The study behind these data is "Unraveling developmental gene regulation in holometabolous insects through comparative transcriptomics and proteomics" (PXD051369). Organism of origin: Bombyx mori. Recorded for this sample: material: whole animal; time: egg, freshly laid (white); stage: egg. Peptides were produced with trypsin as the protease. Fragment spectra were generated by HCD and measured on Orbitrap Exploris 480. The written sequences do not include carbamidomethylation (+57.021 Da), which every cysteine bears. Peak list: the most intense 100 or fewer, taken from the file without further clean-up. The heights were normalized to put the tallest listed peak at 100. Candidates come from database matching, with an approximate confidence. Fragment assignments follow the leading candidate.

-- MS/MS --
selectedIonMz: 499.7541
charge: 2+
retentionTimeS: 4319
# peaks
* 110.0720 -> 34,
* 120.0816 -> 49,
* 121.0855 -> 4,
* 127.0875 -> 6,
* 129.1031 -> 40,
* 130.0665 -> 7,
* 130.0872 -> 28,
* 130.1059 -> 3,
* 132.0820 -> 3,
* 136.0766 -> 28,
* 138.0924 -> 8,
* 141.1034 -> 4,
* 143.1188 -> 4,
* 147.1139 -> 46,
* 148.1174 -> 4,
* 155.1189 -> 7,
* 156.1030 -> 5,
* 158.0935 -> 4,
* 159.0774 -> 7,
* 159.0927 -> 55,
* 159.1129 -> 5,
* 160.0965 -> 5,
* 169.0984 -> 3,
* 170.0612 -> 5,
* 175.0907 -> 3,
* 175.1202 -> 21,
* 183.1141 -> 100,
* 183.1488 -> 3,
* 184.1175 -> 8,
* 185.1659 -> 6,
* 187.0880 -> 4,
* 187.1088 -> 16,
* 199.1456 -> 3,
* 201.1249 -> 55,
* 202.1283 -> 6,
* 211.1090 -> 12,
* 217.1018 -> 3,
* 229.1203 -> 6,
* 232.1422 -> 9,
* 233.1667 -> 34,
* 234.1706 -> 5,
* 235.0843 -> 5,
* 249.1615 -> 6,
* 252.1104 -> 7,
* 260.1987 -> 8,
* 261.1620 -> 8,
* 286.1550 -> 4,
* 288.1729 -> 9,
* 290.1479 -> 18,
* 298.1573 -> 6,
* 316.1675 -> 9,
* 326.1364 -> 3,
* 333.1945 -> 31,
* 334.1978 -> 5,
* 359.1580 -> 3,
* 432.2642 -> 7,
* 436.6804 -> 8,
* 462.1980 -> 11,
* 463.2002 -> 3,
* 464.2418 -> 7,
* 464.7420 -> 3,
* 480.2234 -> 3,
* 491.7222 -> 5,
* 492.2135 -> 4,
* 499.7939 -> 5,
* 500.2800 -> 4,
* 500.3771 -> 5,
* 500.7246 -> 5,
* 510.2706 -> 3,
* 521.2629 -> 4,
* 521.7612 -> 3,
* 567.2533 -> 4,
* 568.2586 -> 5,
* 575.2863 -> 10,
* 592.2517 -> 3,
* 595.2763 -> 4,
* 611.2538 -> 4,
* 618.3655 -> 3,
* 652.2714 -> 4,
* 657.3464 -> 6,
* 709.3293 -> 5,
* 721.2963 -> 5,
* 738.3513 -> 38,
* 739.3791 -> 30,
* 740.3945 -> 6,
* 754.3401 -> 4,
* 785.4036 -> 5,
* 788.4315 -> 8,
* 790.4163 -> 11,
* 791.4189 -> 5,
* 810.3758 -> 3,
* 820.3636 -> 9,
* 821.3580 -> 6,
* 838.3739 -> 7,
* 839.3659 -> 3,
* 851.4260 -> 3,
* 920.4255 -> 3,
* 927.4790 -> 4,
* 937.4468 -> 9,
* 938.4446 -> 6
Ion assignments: 175.1202 [y1], 290.1479 [y2], 462.1980 [y4], 575.2863 [y5], 738.3513 [y6], 851.4260 [y7], 261.1620 [b2], 158.0935 [y1-NH3], 233.1667 [a2], 120.0816 [Imm-F], 136.0766 [Imm-Y], 121.0855 [Imm-F iso1], 234.1706 [a2 iso1], 463.2002 [y4 iso1]
Best match: FIYLGDDR, probability 0.98
Modified residues: none | Precursor error: +6.8 ppm | Matched intensity: 22% | Bond coverage: 6 of 7 | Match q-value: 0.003 | Protein's organism: Bombyx mori | Order not shown by the fragments: G5-D6